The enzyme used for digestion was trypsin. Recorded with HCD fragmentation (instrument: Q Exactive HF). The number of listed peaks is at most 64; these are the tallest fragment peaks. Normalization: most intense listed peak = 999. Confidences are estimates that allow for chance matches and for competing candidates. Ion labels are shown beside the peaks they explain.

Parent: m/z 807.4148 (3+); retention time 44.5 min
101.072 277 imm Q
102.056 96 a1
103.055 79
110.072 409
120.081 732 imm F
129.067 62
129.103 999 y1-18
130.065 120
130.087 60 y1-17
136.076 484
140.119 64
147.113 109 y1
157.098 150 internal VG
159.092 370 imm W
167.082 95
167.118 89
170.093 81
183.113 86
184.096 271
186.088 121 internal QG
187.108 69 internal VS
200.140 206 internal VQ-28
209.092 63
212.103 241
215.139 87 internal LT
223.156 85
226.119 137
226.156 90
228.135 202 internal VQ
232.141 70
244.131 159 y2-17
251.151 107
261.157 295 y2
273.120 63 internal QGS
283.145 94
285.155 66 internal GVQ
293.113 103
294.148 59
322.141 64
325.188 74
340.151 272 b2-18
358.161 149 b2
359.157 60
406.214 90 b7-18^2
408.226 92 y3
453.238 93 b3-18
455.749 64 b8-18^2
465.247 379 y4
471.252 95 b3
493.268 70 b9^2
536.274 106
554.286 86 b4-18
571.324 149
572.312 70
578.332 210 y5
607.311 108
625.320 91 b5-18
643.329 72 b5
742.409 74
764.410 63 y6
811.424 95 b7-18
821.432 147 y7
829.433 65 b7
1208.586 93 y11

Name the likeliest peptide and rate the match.
EK[+100.0160]LTAVSVGVQGSGWGWLGFNK (firm, 99%)

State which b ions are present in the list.
b2, b3, b5, b7 and b9.

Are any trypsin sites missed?
None.

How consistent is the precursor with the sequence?
We calculate m/z 807.4130, so the error is +2.2 ppm.